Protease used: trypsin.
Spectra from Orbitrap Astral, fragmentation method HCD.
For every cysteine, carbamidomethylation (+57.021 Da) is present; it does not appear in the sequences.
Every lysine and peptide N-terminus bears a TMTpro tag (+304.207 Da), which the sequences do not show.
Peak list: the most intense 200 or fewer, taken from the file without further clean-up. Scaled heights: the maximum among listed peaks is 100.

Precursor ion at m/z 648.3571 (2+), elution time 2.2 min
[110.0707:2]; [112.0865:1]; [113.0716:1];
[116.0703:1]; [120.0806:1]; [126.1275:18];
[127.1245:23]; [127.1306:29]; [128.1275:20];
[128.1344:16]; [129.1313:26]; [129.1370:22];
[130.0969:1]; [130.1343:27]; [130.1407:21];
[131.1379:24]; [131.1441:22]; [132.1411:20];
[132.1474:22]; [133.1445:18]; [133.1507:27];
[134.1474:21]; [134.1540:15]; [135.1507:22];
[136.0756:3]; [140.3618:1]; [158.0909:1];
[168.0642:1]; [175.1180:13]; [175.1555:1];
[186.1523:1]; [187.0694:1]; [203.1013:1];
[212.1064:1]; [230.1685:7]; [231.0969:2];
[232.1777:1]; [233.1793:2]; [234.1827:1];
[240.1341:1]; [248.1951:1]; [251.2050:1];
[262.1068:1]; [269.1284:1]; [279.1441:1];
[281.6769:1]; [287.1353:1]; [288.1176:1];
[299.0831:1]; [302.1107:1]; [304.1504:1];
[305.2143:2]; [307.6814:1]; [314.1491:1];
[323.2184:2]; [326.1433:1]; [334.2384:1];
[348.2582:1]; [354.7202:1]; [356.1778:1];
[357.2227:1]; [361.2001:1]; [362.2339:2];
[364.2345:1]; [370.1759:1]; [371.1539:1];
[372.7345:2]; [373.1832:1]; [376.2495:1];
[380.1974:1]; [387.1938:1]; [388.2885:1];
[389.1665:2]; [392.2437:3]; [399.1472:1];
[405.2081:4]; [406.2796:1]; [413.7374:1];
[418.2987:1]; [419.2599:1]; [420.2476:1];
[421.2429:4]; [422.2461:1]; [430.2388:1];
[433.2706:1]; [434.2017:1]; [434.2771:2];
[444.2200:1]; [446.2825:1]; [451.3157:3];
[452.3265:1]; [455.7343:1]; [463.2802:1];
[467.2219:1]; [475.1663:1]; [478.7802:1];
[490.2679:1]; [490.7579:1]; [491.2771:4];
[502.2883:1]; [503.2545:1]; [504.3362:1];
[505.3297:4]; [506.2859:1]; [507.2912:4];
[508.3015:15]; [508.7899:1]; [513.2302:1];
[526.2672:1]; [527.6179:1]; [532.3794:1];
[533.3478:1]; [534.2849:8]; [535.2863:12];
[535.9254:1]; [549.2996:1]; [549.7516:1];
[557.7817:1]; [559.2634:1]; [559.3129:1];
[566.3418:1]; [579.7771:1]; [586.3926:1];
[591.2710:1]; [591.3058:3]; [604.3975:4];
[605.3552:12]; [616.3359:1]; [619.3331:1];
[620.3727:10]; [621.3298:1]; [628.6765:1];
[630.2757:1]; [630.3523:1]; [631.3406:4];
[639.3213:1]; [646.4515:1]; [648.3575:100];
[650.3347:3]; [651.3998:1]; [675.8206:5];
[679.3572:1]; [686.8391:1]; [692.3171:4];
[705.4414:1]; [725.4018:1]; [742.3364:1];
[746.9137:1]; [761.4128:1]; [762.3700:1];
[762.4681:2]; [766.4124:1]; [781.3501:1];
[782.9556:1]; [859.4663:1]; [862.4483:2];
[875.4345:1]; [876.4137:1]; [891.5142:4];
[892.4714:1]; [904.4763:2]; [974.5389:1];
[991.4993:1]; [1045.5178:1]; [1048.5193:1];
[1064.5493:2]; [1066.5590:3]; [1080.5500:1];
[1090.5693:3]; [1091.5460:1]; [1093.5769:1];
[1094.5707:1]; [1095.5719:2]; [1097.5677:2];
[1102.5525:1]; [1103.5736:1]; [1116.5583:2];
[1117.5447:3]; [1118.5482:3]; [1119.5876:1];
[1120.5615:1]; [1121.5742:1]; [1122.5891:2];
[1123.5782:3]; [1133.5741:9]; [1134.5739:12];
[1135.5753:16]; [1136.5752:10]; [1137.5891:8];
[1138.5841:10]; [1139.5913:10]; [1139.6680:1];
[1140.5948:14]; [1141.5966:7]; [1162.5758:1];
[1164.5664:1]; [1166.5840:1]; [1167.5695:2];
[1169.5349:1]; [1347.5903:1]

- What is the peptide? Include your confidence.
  {"SLVTGETER": "very high"}

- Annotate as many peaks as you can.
  precursor++ at 648.3575; reporter ion at 127.1306; reporter ion at 130.1343; reporter ion at 133.1507; reporter ion at 129.1313; reporter ion at 131.1379; reporter ion at 127.1245; reporter ion at 131.1441; reporter ion at 129.1370; reporter ion at 132.1474; reporter ion at 135.1507; reporter ion at 134.1474; reporter ion at 130.1407; reporter ion at 132.1411; reporter ion at 128.1275; reporter ion at 126.1275; reporter ion at 133.1445; reporter ion at 128.1344; reporter ion at 134.1540; y(1) at 175.1180; b(2) at 505.3297; y(6) at 692.3171; b(3) at 604.3975; y(3) at 405.2081; b(6) at 891.5142; b(1) at 392.2437; y(8) at 904.4763; cleaved tag at 305.2143; b(5) at 762.4681; y(1)-NH3 at 158.0909; y(3)-H2O at 387.1938; imm R-NH3 at 112.0865; b(7)-H2O at 974.5389; b(4) at 705.4414; y(2)-NH3 at 287.1353; b(3)-H2O at 586.3926; b(8)-H2O at 1103.5736; y(8)-NH3++ at 444.2200; y(5) at 591.2710

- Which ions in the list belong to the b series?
  b1, b2, b3, b4, b5 and b6.